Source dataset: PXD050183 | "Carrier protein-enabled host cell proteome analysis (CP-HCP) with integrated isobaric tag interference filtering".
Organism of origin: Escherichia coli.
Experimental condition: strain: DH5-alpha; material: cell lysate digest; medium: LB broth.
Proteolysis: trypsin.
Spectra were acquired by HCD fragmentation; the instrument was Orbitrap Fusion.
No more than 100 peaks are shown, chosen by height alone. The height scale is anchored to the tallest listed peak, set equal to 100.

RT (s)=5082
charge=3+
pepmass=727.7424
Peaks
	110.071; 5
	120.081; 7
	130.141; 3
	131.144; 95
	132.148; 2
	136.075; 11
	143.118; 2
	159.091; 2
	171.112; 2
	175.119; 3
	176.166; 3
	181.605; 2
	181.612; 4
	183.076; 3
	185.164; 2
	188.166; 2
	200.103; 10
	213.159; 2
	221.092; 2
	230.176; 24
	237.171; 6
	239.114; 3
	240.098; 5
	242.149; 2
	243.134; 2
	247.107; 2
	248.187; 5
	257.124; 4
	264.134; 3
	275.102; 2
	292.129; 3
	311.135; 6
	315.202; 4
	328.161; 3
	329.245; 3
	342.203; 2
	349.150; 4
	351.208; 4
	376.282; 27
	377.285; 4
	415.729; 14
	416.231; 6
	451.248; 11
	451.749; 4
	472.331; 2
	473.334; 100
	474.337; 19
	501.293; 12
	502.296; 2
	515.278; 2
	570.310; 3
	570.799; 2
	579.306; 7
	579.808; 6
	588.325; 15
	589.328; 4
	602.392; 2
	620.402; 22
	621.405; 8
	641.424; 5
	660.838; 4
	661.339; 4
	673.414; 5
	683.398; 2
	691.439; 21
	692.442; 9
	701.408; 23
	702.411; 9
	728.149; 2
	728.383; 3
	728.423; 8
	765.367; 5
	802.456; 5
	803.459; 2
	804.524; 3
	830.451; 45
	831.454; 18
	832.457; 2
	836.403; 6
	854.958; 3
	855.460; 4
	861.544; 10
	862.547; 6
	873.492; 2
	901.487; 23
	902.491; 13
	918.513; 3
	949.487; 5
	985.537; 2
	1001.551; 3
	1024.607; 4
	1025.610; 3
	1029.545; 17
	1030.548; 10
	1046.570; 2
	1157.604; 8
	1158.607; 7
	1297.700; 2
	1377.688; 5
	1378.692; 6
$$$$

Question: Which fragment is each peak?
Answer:
120.081  immonium F
130.141  reporter
131.144  reporter
132.148  reporter isotope
136.075  immonium Y
143.118  GI-CO internal
171.112  GI internal
200.103  AQ internal
221.092  YG internal
237.171  y2 2+
242.149  GIA internal
243.134  LE internal
257.124  QQ internal
264.134  QY-CO internal
292.129  QY internal
328.161  AQQ internal
329.245  b1
376.282  y1
377.285  y1 isotope
473.334  y2
474.337  y2 isotope
501.293  b3
502.296  b3 isotope
570.310  b4-H2O
588.325  b4
589.328  b4 isotope
602.392  y3-H2O
620.402  y3
621.405  y3 isotope
673.414  a5
683.398  b5-H2O
691.439  y4
692.442  y4 isotope
701.408  b5
702.411  b5 isotope
802.456  a6
803.459  a6 isotope
804.524  y5
830.451  b6
831.454  b6 isotope
832.457  b6 2nd isotope
861.544  y6
862.547  y6 isotope
873.492  a7
901.487  b7
902.491  b7 isotope
1001.551  a8
1024.607  y7
1025.610  y7 isotope
1029.545  b8
1030.548  b8 isotope
1157.604  b9
1158.607  b9 isotope
1377.688  b11
1378.692  b11 isotope

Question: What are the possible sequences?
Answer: [TMT6plex]-VGDSLEAQQYGIAFPK[TMT6plex] (99%)

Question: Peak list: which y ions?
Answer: y1, y2, y3, y4, y5, y6 and y7.

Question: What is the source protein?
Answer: Glutamine-binding periplasmic protein (glnH, P0AEQ5), residues 198 to 213.

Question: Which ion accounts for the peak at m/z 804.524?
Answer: m/z 804.524 represents y5, namely the last 5 residues (IAFPK), charge 1+.

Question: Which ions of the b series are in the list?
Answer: b1, b3, b4, b5, b6, b7, b8, b9 and b11.